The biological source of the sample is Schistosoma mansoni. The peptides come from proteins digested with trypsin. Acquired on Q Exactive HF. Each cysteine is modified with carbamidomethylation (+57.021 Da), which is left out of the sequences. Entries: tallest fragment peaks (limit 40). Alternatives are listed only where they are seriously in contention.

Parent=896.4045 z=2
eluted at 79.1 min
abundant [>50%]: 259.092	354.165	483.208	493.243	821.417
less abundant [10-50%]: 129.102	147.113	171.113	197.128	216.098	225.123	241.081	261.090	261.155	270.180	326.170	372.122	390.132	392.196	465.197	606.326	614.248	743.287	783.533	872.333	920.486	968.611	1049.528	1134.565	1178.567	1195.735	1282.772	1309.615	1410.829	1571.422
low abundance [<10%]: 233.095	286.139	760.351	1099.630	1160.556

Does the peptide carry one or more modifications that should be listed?
Yes. Present: cyclisation to pyroglutamate on the N-terminus.

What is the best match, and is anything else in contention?
(pyro)-QLEEMEEVSQITMNK [confident, 99%]

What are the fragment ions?
- y1-H2O, 129.102
- y1, 147.113
- a2, 197.128
- internal SQ, 216.098
- b2, 225.123
- internal TM, 233.095
- internal EE-H2O, 241.081
- internal EE, 259.092
- internal EM, 261.090
- y2, 261.155
- a3, 326.170
- b3, 354.165
- internal EEM-H2O, 372.122
- internal EEM, 390.132
- y3, 392.196
- b4-H2O, 465.197
- b4, 483.208
- y4, 493.243
- y5, 606.326
- b5, 614.248
- b6, 743.287
- y7, 821.417
- b7, 872.333
- y8, 920.486
- y9, 1049.528
- y10-H2O, 1160.556
- y10, 1178.567
- y11, 1309.615
Probably co-isolated: VAVLGASGGIGQPLSLLLK, charge 2, m/z 897.05; its peaks: b2 171.113, b3 270.180, y7 783.533, y9 968.611, y12 1195.735, y13 1282.772, y15 1410.829